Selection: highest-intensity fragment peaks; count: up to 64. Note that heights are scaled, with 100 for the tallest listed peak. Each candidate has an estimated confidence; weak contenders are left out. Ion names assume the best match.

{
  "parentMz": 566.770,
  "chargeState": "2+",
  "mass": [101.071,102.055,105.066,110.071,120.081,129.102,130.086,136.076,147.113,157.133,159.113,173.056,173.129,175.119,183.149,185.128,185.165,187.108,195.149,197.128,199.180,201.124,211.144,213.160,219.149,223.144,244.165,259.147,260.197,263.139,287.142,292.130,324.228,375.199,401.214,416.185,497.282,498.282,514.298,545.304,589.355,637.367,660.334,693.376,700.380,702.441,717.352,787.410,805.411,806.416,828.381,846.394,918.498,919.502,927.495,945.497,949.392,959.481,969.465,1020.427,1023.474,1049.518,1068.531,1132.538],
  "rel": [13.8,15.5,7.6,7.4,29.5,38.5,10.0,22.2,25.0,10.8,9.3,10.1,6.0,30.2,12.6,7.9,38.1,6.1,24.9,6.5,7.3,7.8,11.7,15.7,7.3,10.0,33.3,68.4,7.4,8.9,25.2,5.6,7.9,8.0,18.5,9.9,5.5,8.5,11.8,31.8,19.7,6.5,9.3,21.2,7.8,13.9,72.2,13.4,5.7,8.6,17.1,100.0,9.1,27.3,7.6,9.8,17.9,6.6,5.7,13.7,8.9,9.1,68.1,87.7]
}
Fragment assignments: 846.394 y8; 1132.538 p; 717.352 y7; 259.147 a2; 545.304 y5; 175.119 y1; 287.142 b2; 828.381 y8-H2O; 102.055 immonium E; 416.185 b3; 660.334 y6; 375.199 y3; 959.481 y9
Candidate peptides:
* [Acetyl]-MLEGDGLAER: 0.85
* none of these: 0.15
Modified residues: acetylation on the N-terminus; Molecular formula: C46H77N13O18S; Calculated monoisotopic mass: 1131.5230 Da; Share of listed intensity explained: 40%; Bonds covered: 7 of 9; Residues the ladder does not order: G6-L7, A8-E9

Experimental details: The material is from Nicotiana benthamiana. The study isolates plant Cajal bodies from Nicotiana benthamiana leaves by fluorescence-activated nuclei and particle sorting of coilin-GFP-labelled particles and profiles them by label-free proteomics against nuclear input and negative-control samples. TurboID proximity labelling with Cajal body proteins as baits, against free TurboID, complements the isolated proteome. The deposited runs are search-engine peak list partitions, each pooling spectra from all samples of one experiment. Sample details: material: leaf nuclear fractions and isolated Cajal bodies; extract: fluorescence-activated sorted nuclei and particles, crosslink reversed; method: label-free, Orbitrap Exploris 480, top20 HCD; pooled peak list. The peptides come from proteins digested with trypsin. Note that fragments of known charge are reported as if singly charged.